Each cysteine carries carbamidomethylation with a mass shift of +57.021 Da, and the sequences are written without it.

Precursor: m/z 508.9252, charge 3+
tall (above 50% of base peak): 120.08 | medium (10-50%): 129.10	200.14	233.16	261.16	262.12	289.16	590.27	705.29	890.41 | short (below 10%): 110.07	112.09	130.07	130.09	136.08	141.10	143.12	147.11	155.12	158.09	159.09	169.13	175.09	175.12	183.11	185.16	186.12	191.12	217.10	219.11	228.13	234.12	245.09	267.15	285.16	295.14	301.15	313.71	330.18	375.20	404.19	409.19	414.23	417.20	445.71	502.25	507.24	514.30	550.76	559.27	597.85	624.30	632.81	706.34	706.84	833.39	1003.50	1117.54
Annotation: 112.09 immonium R-NH3; 120.08 immonium F; 158.09 y1-NH3; 159.09 immonium W; 175.12 y1; 186.12 int. GK; 200.14 int. NI-CO; 228.13 int. NI; 233.16 a2; 234.12 int. FN-CO; 261.16 b2; 262.12 int. FN; 267.15 int. FF-CO; 285.16 int. NIG; 289.16 y3; 295.14 int. FF; 301.15 int. GKD; 375.20 int. FNI; 404.19 y4; 409.19 int. FFN; 414.23 int. IGKD; 417.20 y7 2+; 445.71 y8 2+; 502.25 y9 2+; 550.76 y10-NH3 2+; 559.27 y10 2+; 590.27 y5; 624.30 y11-NH3 2+; 632.81 y11 2+; 705.29 y6; 706.34 y12 2+; 706.84 y12 2+ isotope; 833.39 y7; 890.41 y8; 1003.50 y9; 1117.54 y10
Rank 1: LFFNIGKDWN[+0.9840]GGR
P(correct): 99%
Mods: deamidation on N10 | Molecular formula: C71H101N19O19 | Calculated mass: 1523.7521 Da | Cleavages seen: 11 of 12 | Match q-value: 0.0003 | From protein: Extracellular protein (VSAL_II0252, B6EQM9) | Protein positions: 161-173 | Order not shown by the fragments: none

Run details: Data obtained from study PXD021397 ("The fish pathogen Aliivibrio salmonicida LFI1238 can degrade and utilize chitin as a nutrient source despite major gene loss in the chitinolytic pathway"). Derived from Aliivibrio salmonicida LFI1238. The sample: strain: LFI1238; medium: minimal medium with 1% beta-chitin as sole carbon source; time: mid-exponential phase. Proteolysis was carried out with trypsin. Spectra were acquired by HCD fragmentation; the instrument was Q Exactive.